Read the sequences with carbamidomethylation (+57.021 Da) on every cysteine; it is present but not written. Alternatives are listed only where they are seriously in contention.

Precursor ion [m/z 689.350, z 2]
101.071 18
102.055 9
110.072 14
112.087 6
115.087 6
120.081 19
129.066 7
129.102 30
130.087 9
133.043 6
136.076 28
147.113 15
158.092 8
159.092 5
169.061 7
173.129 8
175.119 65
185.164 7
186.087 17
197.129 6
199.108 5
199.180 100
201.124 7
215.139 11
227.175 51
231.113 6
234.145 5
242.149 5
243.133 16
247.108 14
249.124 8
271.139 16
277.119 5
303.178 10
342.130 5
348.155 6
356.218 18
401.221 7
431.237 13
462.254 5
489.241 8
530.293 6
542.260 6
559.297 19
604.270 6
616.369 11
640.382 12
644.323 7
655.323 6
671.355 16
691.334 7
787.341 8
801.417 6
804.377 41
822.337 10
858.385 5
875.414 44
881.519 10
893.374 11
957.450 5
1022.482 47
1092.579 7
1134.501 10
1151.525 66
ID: IIEFANMQQQR - very strong, 99%
Elemental formula: C59H96N18O18S; Share of listed intensity explained: 63%; Backbone bonds with an ion: 8 of 10; Protein match: Meiosis-specific nuclear structural protein 1 (MNS1, Q8NEH6); Location: 270-280; Measured neutral mass: 1376.685 Da; Order not shown by the fragments: N6-M7
Peak identities: 175.119 y1, 303.178 y2, 431.237 y3, 559.297 y4, 804.377 y6, 875.414 y7, 1022.482 y8, 1151.525 y9, 227.175 b2, 356.218 b3, 158.092 y1-17, 858.385 y7-17, 1134.501 y9-17, 199.180 a2, 186.087 internal AN, 215.139 internal IE-28, 243.133 internal IE, 249.124 internal EF-28, 277.119 internal EF, 348.155 internal EFA, 101.071 imm Q, 102.055 imm E, 112.087 imm R-17, 120.081 imm F
Another precursor seems to contribute: LRELQLQYQASMDEQGR, 3+, precursor 689.01. Ions: 489.241 y4, 604.270 y5, 640.382 b5, 822.337 y7, 881.519 b7, 893.374 y8

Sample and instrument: The sample originates from Homo sapiens. Proteins were digested with trypsin. Fragmentation used: HCD.